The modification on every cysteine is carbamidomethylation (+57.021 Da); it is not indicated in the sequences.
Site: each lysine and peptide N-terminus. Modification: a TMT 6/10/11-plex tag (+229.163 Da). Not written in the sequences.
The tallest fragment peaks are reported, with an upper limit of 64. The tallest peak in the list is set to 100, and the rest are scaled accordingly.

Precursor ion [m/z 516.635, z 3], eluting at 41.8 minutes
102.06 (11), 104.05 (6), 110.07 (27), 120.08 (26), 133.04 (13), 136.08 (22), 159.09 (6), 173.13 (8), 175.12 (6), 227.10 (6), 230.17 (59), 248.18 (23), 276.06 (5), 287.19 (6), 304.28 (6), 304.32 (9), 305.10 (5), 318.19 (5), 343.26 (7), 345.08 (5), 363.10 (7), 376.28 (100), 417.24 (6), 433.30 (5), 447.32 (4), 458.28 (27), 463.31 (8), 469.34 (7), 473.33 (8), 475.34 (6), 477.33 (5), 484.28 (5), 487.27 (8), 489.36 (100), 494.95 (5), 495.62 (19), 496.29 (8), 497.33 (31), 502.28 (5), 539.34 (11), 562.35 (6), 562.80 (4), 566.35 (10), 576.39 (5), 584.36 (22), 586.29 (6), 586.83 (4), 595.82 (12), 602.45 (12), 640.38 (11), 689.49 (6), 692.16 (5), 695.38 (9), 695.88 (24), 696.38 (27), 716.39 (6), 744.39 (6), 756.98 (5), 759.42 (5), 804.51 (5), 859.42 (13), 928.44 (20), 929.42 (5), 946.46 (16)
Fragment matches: y1 +K = 376.28, y2 +L = 489.36, y3 +I = 602.45, y5 +DS = 804.51, b1 +G = 287.19, b3 +PL = 497.33, b4 +S = 584.36, b5 +C = 744.39, b6 +D = 859.42, b7 +S = 946.46, b4-H2O = 566.35, b7-H2O = 928.44, a3 = 469.34, a5 = 716.39, int CD = 276.06, int SCD-H2O = 345.08, int SCD = 363.10, C(cam) immonium = 133.04, tag ion = 230.17
Candidate sequences:
  GPLSCDSILK, probability 0.99
Modifications: only the fixed ones | Share of listed intensity explained: 50% | Bond coverage: 8 of 9 | Protein match: Cyclin-G-associated kinase (Gak, P97874) | Residues: 141-150

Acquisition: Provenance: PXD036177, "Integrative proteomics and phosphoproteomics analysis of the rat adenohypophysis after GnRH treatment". The sample comes from Rattus norvegicus. Recorded for this sample: material: adenohypophysis; multiplexed conditions: negative control and GnRH (gonadorelin) treated. The digest was prepared with trypsin. Instrument: Q Exactive HF; fragmentation: HCD.